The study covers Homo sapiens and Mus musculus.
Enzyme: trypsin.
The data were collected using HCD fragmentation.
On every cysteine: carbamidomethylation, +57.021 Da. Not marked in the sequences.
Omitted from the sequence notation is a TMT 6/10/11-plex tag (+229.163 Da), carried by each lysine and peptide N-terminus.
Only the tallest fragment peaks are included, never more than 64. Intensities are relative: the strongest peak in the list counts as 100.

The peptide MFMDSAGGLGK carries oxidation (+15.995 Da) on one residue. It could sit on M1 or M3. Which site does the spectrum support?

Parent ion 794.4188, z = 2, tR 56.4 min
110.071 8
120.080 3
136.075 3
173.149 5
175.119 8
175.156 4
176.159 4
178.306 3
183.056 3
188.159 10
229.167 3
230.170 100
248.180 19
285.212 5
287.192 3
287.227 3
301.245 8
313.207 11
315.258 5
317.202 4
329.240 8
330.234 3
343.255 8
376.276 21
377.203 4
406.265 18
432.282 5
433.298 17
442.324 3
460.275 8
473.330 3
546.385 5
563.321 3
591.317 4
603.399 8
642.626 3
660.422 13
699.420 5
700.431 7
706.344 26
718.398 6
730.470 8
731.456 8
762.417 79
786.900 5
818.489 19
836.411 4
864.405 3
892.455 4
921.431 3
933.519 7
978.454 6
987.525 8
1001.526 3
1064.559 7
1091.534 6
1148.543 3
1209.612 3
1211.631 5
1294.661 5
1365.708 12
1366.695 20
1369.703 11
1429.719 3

It is on M1, making the peptide M(ox)FMDSAGGLGK. b1+ at 377.203, y9+ at 1064.559 and y10+ at 1211.631 will fit M1 but will not fit M3.

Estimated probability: 99%
Peaks accounted for:
ion	m/z
y1+ +K	376.276
y2+ +G	433.298
y3+ +L	546.385
y4+ +G	603.399
y5+ +G	660.422
y6+ +A	731.456
y7+ +S	818.489
y8+ +D	933.519
y9+ +M	1064.559
y10+ +F	1211.631
b1+ +M(ox)	377.203
b2-CH4SO+	460.275
b3-CH4SO+	591.317
b4-CH4SO+	706.344
b6-CH4SO+	864.405
b7-CH4SO+	921.431
b8-CH4SO+	978.454
b9-CH4SO+	1091.534
parent-CH4SO++	762.417
imm(F)	120.080
tag ion	230.170